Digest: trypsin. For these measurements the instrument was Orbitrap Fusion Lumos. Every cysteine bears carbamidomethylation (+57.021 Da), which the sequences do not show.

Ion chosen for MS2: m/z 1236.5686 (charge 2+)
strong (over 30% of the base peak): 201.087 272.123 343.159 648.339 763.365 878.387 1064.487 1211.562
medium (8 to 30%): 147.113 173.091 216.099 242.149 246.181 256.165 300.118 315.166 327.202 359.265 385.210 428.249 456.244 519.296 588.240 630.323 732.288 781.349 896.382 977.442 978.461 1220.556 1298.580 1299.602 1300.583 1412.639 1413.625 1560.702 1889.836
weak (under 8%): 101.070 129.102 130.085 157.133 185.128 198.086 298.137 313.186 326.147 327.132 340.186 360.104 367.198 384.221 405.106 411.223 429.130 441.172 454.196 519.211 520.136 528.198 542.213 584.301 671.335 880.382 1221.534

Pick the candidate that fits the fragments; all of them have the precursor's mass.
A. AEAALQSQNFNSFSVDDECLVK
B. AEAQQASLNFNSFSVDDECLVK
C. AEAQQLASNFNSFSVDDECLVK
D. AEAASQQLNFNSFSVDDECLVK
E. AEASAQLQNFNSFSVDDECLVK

The answer is AEAALQSQNFNSFSVDDECLVK, option A.

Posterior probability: 0.99
Explained peaks:
Imm-Q 101.070
y_1-H2O 129.102
y_1-NH3 130.085
y_1 147.113
internal AL-CO 157.133
a_2 173.091
internal AL 185.128
internal QS-H2O 198.086
b_2 201.087
internal QS 216.099
internal LQ 242.149
y_2 246.181
internal AAL 256.165
b_3 272.123
internal ALQ 313.186
a_4 315.166
b_4 343.159
y_3 359.265
internal DDE 360.104
internal AALQ 384.221
internal EAAL 385.210
internal DEC 405.106
a_5 428.249
b_5 456.244
y_4 519.296
internal DDEC 520.136
b_6 584.301
y_5-H2O 630.323
y_5 648.339
b_7 671.335
y_6 763.365
y_7 878.387
y_9 1064.487
y_10 1211.562
y_11 1298.580
y_12 1412.639